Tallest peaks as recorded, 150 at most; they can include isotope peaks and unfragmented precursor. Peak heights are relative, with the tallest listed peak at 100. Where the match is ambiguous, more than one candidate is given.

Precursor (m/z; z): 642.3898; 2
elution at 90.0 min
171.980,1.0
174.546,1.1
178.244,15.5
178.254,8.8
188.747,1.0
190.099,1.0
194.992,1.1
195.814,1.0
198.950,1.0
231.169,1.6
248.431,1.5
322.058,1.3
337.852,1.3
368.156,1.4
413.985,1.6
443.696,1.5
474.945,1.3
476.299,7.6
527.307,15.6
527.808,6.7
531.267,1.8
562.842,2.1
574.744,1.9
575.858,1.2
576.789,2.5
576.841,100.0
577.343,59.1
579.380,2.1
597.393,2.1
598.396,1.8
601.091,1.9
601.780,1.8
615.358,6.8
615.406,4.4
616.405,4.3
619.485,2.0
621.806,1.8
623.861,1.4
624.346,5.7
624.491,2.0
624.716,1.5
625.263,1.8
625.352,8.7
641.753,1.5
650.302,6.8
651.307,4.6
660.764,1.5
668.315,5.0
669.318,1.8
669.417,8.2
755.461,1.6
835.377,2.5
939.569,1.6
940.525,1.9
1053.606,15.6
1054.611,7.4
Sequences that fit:
* RVYPVPDLLVI	90%
Monoisotopic mass: 1282.7649 Da
Explained intensity: 63%
Bonds covered: 4 of 10
Neutral mass: 1282.765 Da
Matched peaks: y2 (231.169), b9^2+ (527.307), b9^2+ iso1 (527.808), b10^2+ (576.841), b10^2+ iso1 (577.343), b5 (615.358), y6 (669.417), b8 (940.525), b9 (1053.606), b9 iso1 (1054.611)

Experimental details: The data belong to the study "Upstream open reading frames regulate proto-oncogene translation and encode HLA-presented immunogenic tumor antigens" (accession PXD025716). Sample species: Homo sapiens. Sample conditions: material: CD34-enriched hematopoietic progenitor cells from mobilized blood; clinical group: benign (no hematological malignancy); extract: HLA class I peptides (W6/32 immunoaffinity); method: nano-LC-MS/MS, Orbitrap Fusion Lumos, CID, positive. Undigested sample; no protease applied. Acquired with CID fragmentation.